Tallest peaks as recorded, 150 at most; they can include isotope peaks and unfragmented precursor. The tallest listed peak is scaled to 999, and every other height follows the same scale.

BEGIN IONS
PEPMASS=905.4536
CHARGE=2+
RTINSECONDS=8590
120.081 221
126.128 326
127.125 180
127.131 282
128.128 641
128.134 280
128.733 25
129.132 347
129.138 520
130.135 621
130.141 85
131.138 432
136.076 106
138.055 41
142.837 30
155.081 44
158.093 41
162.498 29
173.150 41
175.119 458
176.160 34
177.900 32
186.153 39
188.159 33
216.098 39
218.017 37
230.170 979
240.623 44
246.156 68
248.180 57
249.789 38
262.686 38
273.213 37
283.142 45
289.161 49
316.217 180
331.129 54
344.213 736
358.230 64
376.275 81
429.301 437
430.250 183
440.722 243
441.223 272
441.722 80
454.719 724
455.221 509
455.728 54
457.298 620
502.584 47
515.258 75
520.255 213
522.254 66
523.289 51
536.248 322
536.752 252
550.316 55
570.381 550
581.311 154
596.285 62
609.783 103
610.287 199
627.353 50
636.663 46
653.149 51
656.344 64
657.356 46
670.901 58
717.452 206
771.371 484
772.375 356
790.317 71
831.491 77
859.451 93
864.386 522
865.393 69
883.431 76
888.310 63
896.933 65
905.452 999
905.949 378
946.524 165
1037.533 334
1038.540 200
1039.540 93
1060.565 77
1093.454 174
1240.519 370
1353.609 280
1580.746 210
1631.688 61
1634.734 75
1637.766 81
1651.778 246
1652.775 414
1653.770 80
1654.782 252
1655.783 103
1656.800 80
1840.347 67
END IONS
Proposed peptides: {"[TMT6plex]-NLLFNDN[Deamidated]TEC[Carbamidomethyl]LAR": "very weak"}
Precursor neutral mass: 1808.893 Da
Interpreted peaks:
- imm. F, 120.081
- tag reporter, 126.128
- tag reporter, 127.125
- tag reporter, 127.131
- tag reporter, 128.128
- tag reporter, 128.134
- tag reporter, 129.132
- tag reporter, 129.138
- tag reporter, 130.135
- tag reporter, 130.141
- tag reporter, 131.138
- y1-NH3, 158.093
- y1, 175.119
- tag ion, 230.170
- y2, 246.156
- a1, 316.217
- b1, 344.213
- a2, 429.301
- b2, 457.298
- b3, 570.381
- b4, 717.452
- b5, 831.491
- y7, 864.386
- y7 isotope, 865.393
- prec-NH3^2, 896.933
- prec^2, 905.452
- prec^2 isotope, 905.949
- b6, 946.524
- y9, 1093.454
- y10, 1240.519
- y11, 1353.609

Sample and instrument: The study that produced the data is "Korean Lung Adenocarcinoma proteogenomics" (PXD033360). Organism: Homo sapiens. The sample: material: lung tissue; clinical group: never-smoker lung adenocarcinoma without EGFR or ALK alteration; extract: tryptic peptides, high-pH reversed-phase fraction, global proteome; fraction: 12. Proteolysis was carried out with trypsin. Note that the data were acquired on Q Exactive with HCD fragmentation.